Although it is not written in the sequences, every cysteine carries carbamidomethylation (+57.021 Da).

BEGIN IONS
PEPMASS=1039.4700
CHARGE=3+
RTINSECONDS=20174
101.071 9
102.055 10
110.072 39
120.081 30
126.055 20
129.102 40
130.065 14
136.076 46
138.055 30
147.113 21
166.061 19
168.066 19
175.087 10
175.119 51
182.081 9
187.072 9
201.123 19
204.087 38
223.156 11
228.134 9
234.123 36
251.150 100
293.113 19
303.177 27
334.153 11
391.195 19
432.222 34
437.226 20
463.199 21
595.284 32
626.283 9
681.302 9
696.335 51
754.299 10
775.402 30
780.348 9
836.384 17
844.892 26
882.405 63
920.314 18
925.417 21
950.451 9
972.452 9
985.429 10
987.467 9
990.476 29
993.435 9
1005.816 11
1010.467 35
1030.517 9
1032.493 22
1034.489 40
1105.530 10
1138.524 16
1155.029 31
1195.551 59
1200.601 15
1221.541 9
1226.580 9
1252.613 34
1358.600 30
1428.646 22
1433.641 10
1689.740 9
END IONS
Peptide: LHWEDKYLNDLEDSYGQQWTYEQR
Chance of being right: 0.99
Other contenders: nothing close
Modifications: none
Molecular formula: C140H194N36O46
Backbone bonds with an ion: 16 of 23
Protein match: Sodium/potassium-transporting ATPase subunit alpha-4 (ATP1A4, Q13733)
Precursor neutral mass: 3115.388 Da
Identified fragments: [(101.071, "imm. Q"), (102.055, "imm. E"), (110.072, "imm. H"), (136.076, "imm. Y"), (175.119, "y1"), (223.156, "a2"), (228.134, "internal LN"), (251.150, "b2"), (293.113, "internal YE"), (303.177, "y2"), (391.195, "internal YLN"), (432.222, "y3"), (437.226, "b3"), (595.284, "y4"), (681.302, "b5"), (696.335, "y5"), (836.384, "b13^2+"), (882.405, "y6"), (972.452, "b7"), (993.435, "y7-17"), (1010.467, "y7"), (1138.524, "y8"), (1195.551, "y9"), (1358.600, "y10"), (1428.646, "y11-17"), (1433.641, "y22^2+"), (1689.740, "y13")]

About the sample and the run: The sample was sourced from Homo sapiens. Sample conditions: material: ejaculated spermatozoa. Proteins were digested with trypsin. Fragmentation | HCD.